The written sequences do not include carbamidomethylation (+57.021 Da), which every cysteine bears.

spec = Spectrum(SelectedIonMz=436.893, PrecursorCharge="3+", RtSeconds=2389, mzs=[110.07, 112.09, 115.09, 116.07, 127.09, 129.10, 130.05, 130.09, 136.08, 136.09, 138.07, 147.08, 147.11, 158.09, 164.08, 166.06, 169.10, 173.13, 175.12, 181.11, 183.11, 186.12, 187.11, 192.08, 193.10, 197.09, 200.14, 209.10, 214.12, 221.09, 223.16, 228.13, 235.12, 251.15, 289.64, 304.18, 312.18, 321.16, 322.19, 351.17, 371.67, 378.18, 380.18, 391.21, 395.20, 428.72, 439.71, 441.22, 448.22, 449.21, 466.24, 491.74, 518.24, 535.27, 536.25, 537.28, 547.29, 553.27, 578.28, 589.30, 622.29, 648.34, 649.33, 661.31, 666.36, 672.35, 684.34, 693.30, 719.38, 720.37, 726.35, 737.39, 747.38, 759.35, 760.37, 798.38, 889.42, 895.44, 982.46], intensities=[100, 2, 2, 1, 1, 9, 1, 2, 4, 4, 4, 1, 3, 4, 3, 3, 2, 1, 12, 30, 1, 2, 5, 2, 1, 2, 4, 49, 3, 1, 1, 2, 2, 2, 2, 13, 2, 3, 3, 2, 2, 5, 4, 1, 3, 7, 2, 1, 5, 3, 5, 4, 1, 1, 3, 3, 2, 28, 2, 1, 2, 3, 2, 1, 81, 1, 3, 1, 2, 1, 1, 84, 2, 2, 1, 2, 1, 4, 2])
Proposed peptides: {"VNLSPNHNQSAK": "99%"}
Molecular formula: C54H89N19O19
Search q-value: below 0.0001
Protein's organism: Mus musculus
Order not fixed by the main ion series: V1-N2, N8-A11
Assignments:
immonium H 110.07
y1-H2O 129.10
y1-NH3 130.09
y1 147.11
a2 186.12
b2-NH3 197.09
y2-H2O 200.14
b2 214.12
y8-NH3++ 439.71
y8++ 448.22
y9++ 491.74
y5 547.29
y6 684.34
y7 798.38
y8 895.44
y9 982.46
Looks chimeric with: HALSAGYR/2 at m/z 437.73, with y1 175.12, b2 209.10, b3 322.19, y3 395.20, y4 466.24, b6 537.28, y5 553.27, y6 666.36, y7 737.39

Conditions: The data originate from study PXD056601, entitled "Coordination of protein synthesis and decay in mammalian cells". Derived from Mus musculus. Proteins were proteolysed with trypsin. The spectra come from Orbitrap Exploris 480, and fragmentation was by HCD.